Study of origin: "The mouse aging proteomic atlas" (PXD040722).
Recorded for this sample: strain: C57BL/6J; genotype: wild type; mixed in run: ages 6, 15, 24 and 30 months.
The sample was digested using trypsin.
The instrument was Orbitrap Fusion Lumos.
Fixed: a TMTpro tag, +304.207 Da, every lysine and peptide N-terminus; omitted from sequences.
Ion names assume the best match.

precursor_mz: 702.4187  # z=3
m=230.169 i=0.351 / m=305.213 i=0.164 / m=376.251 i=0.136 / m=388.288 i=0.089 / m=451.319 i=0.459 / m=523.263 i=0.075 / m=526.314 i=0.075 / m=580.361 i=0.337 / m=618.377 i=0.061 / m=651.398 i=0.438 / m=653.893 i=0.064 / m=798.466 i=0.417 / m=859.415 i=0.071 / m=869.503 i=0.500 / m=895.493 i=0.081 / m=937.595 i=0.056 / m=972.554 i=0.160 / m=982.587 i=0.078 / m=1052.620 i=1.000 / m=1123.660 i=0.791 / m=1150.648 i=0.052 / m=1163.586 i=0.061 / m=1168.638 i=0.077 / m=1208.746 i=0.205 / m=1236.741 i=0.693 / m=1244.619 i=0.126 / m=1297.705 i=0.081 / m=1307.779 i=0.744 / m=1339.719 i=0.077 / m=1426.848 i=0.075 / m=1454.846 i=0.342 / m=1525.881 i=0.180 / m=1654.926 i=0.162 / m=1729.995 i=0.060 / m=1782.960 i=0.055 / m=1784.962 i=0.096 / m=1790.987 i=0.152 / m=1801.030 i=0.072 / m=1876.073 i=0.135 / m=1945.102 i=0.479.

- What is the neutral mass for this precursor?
  2104.234 Da, from (m/z − 1.00728) × 3.

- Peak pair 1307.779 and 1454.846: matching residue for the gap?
  With a residue mass of 147.068, phenylalanine (F) matches the gap of 147.067.

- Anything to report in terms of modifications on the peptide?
  Negative.

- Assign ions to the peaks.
  cleaved tag 305.213
b1 376.251
y1 451.319
y2 580.361
y3 651.398
y4 798.466
y5 869.503
b3 937.595
y6 982.587
b4 1052.620
b5 1123.660
y8-H2O 1150.648
a6 1208.746
b6 1236.741
y9 1297.705
b7 1307.779
a8 1426.848
b8 1454.846
b9 1525.881
b10 1654.926
y10 1729.995

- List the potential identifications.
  {"AKEDAIAFAEK": 0.99}

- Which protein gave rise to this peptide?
  NADH dehydrogenase [ubiquinone] iron-sulfur protein 4, mitochondrial (Ndufs4, Q9CXZ1), residues 130 to 140.